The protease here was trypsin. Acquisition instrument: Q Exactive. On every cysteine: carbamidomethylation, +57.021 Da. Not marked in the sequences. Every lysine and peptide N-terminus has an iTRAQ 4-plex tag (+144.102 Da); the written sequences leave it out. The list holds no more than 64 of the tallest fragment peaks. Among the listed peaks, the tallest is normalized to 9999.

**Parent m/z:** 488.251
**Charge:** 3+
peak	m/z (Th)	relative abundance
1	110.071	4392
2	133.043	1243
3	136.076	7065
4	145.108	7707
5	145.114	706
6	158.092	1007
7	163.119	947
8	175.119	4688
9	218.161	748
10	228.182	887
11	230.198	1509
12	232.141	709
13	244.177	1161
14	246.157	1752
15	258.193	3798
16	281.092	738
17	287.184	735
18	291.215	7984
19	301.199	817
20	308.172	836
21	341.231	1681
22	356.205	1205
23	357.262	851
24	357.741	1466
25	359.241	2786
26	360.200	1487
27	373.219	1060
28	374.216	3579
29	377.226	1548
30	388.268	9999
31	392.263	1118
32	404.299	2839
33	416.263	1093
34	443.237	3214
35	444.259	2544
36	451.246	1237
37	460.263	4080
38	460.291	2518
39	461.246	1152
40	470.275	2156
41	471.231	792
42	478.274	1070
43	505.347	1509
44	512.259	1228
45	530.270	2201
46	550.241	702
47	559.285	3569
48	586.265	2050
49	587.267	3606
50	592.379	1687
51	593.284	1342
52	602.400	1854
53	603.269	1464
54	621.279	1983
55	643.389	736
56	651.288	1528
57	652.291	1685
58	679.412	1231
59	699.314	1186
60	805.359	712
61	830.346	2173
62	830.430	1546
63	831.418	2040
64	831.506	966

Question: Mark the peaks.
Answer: {"291.215": "y1+ +K", "404.299": "y2+ +L", "505.347": "y3+ +T", "592.379": "y4+ +S", "679.412": "y5+ +S", "287.184": "b2+ +AA", "374.216": "b3+ +S", "461.246": "b4+ +S", "621.279": "b5+ +C", "356.205": "b3-H2O+", "443.237": "b4-H2O+", "603.269": "b5-H2O+", "593.284": "a5+", "133.043": "immonium C(cam)", "136.076": "immonium Y", "145.108": "tag ion"}

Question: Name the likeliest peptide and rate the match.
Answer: AASSCYSSTLK (prob. 99%)

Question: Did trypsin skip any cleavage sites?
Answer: There are none.

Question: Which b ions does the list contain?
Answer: b2, b3, b4 and b5.

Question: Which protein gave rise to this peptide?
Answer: Ly6/PLAUR domain-containing protein 4 (Lypd4, Q8BVP6), residues 166 to 176.

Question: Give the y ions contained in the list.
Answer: y1, y2, y3, y4 and y5.